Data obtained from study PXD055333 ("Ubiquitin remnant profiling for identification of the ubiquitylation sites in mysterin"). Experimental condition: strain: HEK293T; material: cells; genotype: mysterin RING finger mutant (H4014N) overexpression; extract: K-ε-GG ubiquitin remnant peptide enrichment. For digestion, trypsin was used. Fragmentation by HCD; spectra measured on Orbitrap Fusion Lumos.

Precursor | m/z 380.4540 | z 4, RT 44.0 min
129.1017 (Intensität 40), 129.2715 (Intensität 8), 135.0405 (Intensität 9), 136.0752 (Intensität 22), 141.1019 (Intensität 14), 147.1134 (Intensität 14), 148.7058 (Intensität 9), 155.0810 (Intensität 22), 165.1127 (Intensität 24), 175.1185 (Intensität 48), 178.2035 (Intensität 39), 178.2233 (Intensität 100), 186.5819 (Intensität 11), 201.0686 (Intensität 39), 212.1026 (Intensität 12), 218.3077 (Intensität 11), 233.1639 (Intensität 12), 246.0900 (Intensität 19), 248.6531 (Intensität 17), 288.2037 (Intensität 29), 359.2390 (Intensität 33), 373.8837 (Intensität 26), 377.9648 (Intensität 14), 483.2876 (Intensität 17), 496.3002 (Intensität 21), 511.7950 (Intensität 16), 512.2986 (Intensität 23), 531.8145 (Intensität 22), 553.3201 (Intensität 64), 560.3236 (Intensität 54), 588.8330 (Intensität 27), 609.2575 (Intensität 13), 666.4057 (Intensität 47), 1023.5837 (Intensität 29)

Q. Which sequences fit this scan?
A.
1. MNPGPGGK[GG]LGHALR - very strong, 99%

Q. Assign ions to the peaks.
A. 155.0810: int PG, 175.1185: y1, 212.1026: int NP, 246.0900: b2, 248.6531: y4^2, 288.2037: y2, 359.2390: y3, 373.8837: y10^3, 483.2876: y8^2, 496.3002: y4, 511.7950: y9^2, 553.3201: y5, 560.3236: y10^2, 588.8330: y11^2, 666.4057: y6

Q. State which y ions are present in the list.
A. y1, y2, y3, y4, y5, y6, y8, y9, y10 and y11.

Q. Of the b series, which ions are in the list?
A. b2.

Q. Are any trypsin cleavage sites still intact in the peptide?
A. There are none.

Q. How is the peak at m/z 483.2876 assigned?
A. m/z 483.2876 represents y8^2, namely the last 8 residues (GKLGHALR), charge 2+.